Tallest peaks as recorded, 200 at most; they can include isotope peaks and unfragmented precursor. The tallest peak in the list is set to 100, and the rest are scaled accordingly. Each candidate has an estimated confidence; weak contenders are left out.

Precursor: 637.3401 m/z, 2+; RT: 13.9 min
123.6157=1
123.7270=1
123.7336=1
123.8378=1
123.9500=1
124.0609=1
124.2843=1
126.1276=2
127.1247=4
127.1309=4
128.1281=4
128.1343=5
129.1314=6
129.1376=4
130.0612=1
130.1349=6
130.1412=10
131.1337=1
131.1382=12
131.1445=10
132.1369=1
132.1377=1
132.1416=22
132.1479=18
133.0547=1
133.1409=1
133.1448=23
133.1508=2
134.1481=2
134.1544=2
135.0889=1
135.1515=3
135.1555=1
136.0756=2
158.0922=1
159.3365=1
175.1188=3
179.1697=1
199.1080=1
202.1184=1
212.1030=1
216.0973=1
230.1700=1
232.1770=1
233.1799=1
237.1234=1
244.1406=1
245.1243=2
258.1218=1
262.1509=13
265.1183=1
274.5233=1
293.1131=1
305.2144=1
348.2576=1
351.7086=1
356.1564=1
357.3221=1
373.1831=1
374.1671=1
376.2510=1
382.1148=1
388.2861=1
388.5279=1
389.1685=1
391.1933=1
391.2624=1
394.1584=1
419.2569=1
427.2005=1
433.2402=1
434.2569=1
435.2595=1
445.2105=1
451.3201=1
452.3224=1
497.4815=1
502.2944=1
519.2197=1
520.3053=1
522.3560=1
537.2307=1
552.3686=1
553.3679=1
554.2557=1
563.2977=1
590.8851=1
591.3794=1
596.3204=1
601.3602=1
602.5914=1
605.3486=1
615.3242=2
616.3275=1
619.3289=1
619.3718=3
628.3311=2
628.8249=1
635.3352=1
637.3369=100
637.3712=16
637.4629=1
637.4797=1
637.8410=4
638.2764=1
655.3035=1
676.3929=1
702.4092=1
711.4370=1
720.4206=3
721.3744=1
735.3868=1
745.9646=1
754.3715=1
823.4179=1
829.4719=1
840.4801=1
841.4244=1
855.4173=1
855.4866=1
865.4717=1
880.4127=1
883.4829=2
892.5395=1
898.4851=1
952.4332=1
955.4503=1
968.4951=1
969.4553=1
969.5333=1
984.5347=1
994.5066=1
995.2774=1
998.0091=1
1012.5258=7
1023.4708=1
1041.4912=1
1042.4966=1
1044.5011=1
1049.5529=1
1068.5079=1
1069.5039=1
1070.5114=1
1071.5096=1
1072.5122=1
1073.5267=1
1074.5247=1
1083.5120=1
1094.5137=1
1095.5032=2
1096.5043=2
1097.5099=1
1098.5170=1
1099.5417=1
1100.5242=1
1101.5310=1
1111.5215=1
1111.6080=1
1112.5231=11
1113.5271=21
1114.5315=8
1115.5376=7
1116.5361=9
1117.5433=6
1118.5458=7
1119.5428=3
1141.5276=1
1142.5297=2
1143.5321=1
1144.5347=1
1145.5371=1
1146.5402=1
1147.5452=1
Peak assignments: y1 at 175.1188; y2 at 262.1509; y3 at 391.1933; y4 at 554.2557; y5 at 655.3035; y6 at 754.3715; y7 at 855.4173; b1 at 419.2569; b2 at 520.3053; b3 at 619.3718; b4 at 720.4206; b5 at 883.4829; b6 at 1012.5258; y1-17 at 158.0922; y2-18 at 244.1406; y2-17 at 245.1243; y3-18 at 373.1831; y3-17 at 374.1671; y4-17 at 537.2307; b2-18 at 502.2944; b3-18 at 601.3602; b4-18 at 702.4092; b5-18 at 865.4717; b6-18 at 994.5066; a1 at 391.2624; a3 at 591.3794; a5 at 855.4866; a6 at 984.5347; parent-18(2+) at 628.3311; parent-17(2+) at 628.8249; parent(2+) at 637.3369; internal-TYE at 394.1584; Y immonium at 136.0756; whole tag at 305.2144; reporter at 126.1276; reporter at 127.1247; reporter at 127.1309; reporter at 128.1281; reporter at 128.1343; reporter at 129.1314; reporter at 129.1376; reporter at 130.1349; reporter at 130.1412; reporter at 131.1337; reporter at 131.1382; reporter at 131.1445; reporter at 132.1369; reporter at 132.1377; reporter at 132.1416; reporter at 132.1479; reporter at 133.1409; reporter at 133.1448; reporter at 133.1508; reporter at 134.1481; reporter at 134.1544; reporter at 135.1515; reporter at 135.1555
Proposed sequence: [+304.2071]-NTVTYESR
Estimated confidence: near certain
Modifications: a TMTpro tag on the N-terminus
Formula: C48[13C]7H89N13[15N]2O19
Mass error: +1.7 ppm
Precursor neutral mass: 1272.666 Da
Stretches of unproven order: none

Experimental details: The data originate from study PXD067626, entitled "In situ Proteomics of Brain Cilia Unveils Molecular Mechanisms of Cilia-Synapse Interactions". The origin of the sample is Mus musculus. The sample: extract: streptavidin-enriched biotinylated proteins; fraction: fraction 3. Digestion protease: trypsin. These are HCD spectra.